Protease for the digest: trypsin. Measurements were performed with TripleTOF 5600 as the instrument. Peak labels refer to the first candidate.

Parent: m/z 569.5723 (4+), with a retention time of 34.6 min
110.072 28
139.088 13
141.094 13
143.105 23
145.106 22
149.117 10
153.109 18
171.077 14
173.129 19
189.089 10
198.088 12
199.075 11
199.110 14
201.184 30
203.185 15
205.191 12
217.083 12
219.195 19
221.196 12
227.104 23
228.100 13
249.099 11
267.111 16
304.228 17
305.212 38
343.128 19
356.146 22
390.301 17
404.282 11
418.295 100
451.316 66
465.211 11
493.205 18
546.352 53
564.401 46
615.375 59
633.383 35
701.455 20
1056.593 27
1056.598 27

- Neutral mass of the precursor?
  2274.260 Da [(m/z − 1.00728) × 4].

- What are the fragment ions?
  immonium H (110.072), intact tag (305.212), internal-PEE (356.146), a1 (390.301), b1 (418.295), y1 (451.316), internal-PEEH (493.205), b2 (546.352), y2 (564.401), b3-H2O (615.375), b3 (633.383), y3 (701.455), y6 (1056.598)

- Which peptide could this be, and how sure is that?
  - (+304.21)-LQSIDTSGLPEEHLK(+304.21) | 0.99